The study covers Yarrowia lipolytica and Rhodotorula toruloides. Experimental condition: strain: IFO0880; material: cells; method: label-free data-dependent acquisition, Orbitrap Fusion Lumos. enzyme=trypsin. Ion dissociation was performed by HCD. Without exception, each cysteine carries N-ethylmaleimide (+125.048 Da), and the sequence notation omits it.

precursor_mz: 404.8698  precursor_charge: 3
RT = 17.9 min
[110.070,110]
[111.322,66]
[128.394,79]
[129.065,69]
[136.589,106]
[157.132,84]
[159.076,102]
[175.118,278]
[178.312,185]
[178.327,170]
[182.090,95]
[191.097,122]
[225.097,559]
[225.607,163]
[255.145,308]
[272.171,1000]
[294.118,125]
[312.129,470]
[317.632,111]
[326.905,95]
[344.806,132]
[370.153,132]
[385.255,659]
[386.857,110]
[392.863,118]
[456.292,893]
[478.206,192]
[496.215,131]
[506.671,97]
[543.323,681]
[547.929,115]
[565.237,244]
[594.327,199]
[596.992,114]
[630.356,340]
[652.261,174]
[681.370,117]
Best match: SHSPSSSSALPR
Confidence in the match: confident, 99%
Also possible: n/a
Mods: none | Formula: C49H81N17O19 | Precursor mass error: -1.6 ppm | Intensity explained: 74% | Observed mass: 1211.588 Da
Interpreted peaks: 110.070 [immonium H], 136.589 [y2^2], 159.076 [internal SA], 175.118 [y1], 225.097 [b2], 255.145 [y2-NH3], 272.171 [y2], 294.118 [b3-H2O], 312.129 [b3], 370.153 [b8-H2O^2], 385.255 [y3], 456.292 [y4], 478.206 [b5-H2O], 496.215 [b5], 543.323 [y5], 565.237 [b6-H2O], 630.356 [y6], 652.261 [b7-H2O]